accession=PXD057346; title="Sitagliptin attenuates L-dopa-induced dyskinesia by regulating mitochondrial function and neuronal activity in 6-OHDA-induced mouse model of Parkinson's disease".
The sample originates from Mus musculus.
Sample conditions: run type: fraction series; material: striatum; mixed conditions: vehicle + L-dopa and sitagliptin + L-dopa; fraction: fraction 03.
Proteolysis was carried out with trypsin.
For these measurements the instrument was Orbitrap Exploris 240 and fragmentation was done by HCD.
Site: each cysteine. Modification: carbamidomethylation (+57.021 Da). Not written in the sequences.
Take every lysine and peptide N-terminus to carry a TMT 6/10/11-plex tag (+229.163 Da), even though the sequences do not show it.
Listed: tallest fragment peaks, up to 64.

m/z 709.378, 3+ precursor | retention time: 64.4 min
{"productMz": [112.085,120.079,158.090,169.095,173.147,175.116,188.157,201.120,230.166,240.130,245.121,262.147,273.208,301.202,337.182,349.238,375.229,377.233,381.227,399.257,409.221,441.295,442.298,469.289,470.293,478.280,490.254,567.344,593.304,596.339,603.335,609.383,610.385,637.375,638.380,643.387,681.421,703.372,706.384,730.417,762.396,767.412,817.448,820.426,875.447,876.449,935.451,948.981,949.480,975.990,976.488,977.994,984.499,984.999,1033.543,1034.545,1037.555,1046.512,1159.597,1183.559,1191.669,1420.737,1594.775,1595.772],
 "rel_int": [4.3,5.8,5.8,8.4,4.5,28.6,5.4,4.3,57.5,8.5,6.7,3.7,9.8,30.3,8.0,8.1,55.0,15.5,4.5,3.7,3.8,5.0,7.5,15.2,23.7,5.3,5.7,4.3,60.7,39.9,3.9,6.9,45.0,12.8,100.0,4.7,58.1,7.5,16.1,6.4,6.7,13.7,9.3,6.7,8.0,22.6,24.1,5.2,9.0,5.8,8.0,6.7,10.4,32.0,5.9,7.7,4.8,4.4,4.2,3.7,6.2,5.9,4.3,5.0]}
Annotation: b3 (593.304), cleaved tag (230.166), y3 (375.229), y9++ (596.339), y1 (175.116), b6 (935.451), b12++ (876.449), b4 (706.384), b1 (377.233), y12++ (767.412), a1 (349.238), y14++ (875.447), precursor-H2O+++ (703.372), y2-NH3 (245.121), b5 (820.426), b10++ (762.396), y9 (1191.669), y11 (1420.737), y1-NH3 (158.090), F immonium (120.079), y4 (490.254), b2 (478.280), internal GKLD (643.387), R-NH3 immonium (112.085), y5 (603.335), y2 (262.147)
Putative IDs:
* FTDINDSSGKLDLSR (0.99)
Modifications: only the fixed ones
Molecular formula: C86[13C]8H154N22[15N]2O31
Intensity explained: 46%
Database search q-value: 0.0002